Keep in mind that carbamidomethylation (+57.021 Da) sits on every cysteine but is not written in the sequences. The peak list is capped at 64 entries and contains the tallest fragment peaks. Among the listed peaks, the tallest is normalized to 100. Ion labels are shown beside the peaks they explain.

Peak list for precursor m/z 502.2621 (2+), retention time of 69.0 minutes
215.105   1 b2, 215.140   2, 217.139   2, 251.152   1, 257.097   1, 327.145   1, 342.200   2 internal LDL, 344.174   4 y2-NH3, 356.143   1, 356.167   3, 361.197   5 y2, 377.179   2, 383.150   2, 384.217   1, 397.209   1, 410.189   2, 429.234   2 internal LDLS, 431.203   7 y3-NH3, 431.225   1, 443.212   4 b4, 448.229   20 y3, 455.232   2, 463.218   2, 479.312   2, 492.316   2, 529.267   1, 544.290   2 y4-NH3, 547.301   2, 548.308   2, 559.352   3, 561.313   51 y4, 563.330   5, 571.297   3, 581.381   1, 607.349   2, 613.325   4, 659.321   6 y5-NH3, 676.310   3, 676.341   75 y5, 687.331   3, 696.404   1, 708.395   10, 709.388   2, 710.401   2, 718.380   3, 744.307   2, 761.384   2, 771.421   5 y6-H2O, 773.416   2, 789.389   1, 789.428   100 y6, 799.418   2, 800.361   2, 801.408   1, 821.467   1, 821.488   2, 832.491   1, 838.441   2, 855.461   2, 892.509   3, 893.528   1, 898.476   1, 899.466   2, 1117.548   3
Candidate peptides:
* DVLDLSWR	99%
Precursor error: -3.8 ppm | Residues whose order the peaks leave open: D1-V2, W7-R8

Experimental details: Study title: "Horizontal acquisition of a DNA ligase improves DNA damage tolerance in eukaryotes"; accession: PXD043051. The biological source of the sample is Adineta vaga. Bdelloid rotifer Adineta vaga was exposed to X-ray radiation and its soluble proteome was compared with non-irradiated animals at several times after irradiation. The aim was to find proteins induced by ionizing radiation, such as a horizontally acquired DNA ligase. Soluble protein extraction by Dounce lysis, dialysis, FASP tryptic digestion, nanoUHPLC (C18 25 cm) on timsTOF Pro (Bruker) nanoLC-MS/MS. Recorded for this sample: material: whole animal soluble protein extract. Proteins were cut into peptides with trypsin. Note that the instrument was timsTOF Pro.